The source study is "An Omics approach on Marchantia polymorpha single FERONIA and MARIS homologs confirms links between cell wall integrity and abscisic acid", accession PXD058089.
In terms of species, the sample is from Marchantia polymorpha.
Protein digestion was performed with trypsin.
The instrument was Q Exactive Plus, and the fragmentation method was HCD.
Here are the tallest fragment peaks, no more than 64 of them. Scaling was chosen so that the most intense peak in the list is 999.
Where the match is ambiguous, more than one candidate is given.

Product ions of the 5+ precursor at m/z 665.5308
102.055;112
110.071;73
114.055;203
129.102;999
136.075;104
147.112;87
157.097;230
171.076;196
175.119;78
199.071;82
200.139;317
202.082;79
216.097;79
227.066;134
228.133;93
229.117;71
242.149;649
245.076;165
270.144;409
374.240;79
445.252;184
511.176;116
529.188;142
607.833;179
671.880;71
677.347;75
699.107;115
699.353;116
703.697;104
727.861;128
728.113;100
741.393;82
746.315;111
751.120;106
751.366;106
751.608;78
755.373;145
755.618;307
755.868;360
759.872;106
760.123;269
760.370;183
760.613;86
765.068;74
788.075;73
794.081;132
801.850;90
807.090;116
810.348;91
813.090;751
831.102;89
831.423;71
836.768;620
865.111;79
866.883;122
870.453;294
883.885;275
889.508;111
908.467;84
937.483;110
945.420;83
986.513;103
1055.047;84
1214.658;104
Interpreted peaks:
102.055	E immonium
110.071	H immonium
114.055	b1
129.102	y1-H2O
147.112	y1
157.097	internal GV
171.076	b2
200.139	internal IN-CO
202.082	internal SN
216.097	internal NT
227.066	internal ED-H2O
228.133	internal IN
229.117	internal VE
242.149	a3
245.076	internal ED
270.144	b3
374.240	y3
445.252	y8++
607.833	y11++
671.880	y12++
703.697	y18+++
741.393	y19+++
765.068	y20+++
794.081	y21+++
813.090	y22+++
836.768	y23+++
870.453	y24+++
889.508	y8
908.467	y25+++
937.483	y26+++
986.513	y17++
1055.047	y18++
1214.658	y11
Candidate peptides:
1. (ac)-AGVEDSNTAGSALHNEEEKKPLDHGAHINLK (confidence 99%)
PTMs: acetylation on the N-terminus
Calculated mass: 3322.6178 Da
Precursor mass error: -0.1 ppm
Explained intensity: 64%
Backbone bonds with an ion: 18 of 30
Protein: Small ubiquitin-related modifier (AXG93_4324s1380, A0A176W1D5)
Measured neutral mass: 3322.618 Da